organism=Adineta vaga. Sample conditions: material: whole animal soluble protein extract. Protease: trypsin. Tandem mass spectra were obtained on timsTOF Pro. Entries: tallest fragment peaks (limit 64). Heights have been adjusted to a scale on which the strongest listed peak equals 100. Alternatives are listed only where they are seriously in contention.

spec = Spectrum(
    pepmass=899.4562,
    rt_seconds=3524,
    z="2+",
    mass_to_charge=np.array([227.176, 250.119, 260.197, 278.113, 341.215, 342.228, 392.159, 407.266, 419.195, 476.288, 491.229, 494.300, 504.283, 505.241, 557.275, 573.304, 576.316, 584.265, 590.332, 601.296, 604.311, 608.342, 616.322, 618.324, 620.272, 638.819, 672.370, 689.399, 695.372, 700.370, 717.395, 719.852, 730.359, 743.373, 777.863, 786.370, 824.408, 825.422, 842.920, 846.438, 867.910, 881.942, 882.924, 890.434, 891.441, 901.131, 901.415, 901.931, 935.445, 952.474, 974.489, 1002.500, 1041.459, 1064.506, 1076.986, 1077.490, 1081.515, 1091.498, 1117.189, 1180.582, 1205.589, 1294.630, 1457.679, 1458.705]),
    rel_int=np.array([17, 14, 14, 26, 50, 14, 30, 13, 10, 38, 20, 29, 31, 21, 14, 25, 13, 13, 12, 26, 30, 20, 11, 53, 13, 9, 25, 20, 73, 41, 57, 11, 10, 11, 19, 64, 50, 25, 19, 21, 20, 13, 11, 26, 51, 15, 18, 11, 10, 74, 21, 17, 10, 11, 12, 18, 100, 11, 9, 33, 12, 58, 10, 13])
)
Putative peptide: IINYNVEQESNSFLK 99%
Modifications: none
Molecular formula: C80H124N20O27
Mass error: +1.9 ppm
Share of listed intensity explained: 68%
Bonds covered: 13 of 14
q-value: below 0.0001
Measured neutral mass: 1796.898 Da
Matched peaks:
- 260.197: y2
- 407.266: y3
- 494.300: y4
- 608.342: y5
- 695.372: y6
- 824.408: y7
- 952.474: y8
- 1081.515: y9
- 1180.582: y10
- 1294.630: y11
- 1457.679: y12
- 786.370: y13^2
- 842.920: y14^2
- 227.176: b2
- 341.215: b3
- 504.283: b4
- 618.324: b5
- 717.395: b6
- 846.438: b7
- 974.489: b8
- 476.288: y4-H2O
- 590.332: y5-H2O
- 935.445: y8-NH3
- 638.819: y11-H2O^2
- 777.863: y13-NH3^2
- 601.296: b5-NH3
- 700.370: b6-NH3
- 689.399: a6
- 250.119: internal NY-CO
- 278.113: internal NY
- 392.159: internal NYN
- 491.229: internal NYNV
- 505.241: internal INYN